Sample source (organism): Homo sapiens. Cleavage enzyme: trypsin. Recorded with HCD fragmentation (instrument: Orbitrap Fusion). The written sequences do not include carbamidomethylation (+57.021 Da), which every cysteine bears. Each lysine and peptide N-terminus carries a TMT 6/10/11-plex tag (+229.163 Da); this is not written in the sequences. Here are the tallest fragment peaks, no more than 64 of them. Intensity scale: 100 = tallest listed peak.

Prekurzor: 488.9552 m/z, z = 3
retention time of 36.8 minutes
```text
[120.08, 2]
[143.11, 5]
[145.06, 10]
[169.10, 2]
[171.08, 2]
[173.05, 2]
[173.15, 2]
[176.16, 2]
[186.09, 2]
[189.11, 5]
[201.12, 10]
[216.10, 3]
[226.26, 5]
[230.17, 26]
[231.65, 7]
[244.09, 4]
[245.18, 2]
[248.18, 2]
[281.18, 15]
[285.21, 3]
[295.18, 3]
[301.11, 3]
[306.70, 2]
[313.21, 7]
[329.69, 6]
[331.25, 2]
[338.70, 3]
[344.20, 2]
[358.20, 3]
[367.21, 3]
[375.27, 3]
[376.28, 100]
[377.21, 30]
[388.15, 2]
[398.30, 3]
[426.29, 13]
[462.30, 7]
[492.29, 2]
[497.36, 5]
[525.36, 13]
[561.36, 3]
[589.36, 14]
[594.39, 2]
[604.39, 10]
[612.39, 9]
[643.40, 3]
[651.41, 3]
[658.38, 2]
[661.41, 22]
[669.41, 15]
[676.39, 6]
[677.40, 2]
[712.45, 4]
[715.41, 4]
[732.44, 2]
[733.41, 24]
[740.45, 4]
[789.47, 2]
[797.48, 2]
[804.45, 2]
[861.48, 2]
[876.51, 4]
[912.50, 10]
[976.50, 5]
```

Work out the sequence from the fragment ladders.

The precursor ion (m/z 488.9552, charge 3+) has a neutral mass of 1463.844 Da.

The y series is read from the C-terminus and starts from water plus a proton (19.018):
y1 376.28: +357.26 = K(+229.16)
y3 604.39: +228.11 = a gap consistent with D + L/I, or E + V, or M + P
y4 661.41: +57.02 = G
y5 732.44: +71.03 = A
y6 789.47: +57.03 = G
y7 876.51: +87.04 = S
What remains between the final y ion and the whole peptide (MH+)? 588.34 = an open gap

b-ion series, N-terminus onward, starting at 1.007 (a proton):
b1 377.21: +376.20 = M(+15.99) with the terminal +229.16
b3 589.36: +212.15 = a gap consistent with L/I + V
b4 676.39: +87.03 = S
b5 733.41: +57.02 = G
b6 804.45: +71.04 = A
b7 861.48: +57.03 = G
b8 976.50: +115.02 = D
From the last b ion to the whole peptide (MH+ - H2O): 470.34 = a gap consistent with K(+229.16) + L/I

Between the cleavages of b 976.50 and y 376.28, by the precursor mass: 113.08 = L/I

Partial sequence: M[Oxidation]<gap 212.15>SGAGDLK. Any L could be I.

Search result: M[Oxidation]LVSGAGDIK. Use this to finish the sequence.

212.15 = LV (calculated 212.152)
Calculated mass 1463.842 Da; observed 1463.844 Da.

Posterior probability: 99%
Assigned peaks:
376.28  y1+
245.18  y2++
604.39  y3+
661.41  y4+
732.44  y5+
789.47  y6+
876.51  y7+
377.21  b1+
589.36  b3+
676.39  b4+
733.41  b5+
804.45  b6+
861.48  b7+
976.50  b8+
643.40  y4-H2O+
426.29  b2-CH4SO+
525.36  b3-CH4SO+
612.39  b4-CH4SO+
658.38  b4-H2O+
669.41  b5-CH4SO+
715.41  b5-H2O+
740.45  b6-CH4SO+
912.50  b8-CH4SO+
462.30  a2+
561.36  a3+
145.06  SG internal
173.05  GD internal
186.09  GAG internal
216.10  SGA internal
244.09  AGD internal
301.11  GAGD internal
230.17  intact tag